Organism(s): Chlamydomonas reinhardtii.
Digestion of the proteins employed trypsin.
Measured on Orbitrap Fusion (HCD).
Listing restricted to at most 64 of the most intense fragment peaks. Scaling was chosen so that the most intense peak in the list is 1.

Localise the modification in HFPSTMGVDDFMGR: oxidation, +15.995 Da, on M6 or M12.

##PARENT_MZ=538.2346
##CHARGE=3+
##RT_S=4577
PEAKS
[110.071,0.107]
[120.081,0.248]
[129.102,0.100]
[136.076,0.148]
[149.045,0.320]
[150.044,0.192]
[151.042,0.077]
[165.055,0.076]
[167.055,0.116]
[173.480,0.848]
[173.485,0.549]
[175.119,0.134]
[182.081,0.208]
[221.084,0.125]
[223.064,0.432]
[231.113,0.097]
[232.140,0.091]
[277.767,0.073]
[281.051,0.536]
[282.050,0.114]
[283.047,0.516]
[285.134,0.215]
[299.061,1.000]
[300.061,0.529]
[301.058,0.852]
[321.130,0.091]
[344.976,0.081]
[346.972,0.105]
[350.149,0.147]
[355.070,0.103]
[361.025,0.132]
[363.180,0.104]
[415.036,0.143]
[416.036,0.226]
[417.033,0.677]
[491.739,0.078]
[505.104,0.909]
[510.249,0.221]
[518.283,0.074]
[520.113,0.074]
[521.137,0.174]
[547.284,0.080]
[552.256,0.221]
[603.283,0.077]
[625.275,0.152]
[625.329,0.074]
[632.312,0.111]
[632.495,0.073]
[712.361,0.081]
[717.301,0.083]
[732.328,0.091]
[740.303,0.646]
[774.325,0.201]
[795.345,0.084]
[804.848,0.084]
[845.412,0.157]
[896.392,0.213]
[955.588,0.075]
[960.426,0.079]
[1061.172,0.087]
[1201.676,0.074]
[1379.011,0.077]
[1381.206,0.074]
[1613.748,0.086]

Agreement with y(4) at 510.249, y(6) at 740.303 and y(8) at 896.392 is found for M6 but not for M12. The modification is assigned to M6: HFPSTM[Oxidation]GVDDFMGR.

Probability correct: 99%
Ion assignments: 175.12: y(1) +R, 232.14: y(2) +G, 363.18: y(3) +M, 510.25: y(4) +F, 625.28: y(5) +D, 740.30: y(6) +D, 896.39: y(8) +GV, 285.13: b(2) +HF, 717.30: b(6), 774.33: b(7) +G, 552.26: b(5)-H2O, 350.15: b(6)-H2O^2, 110.07: imm H, 120.08: imm F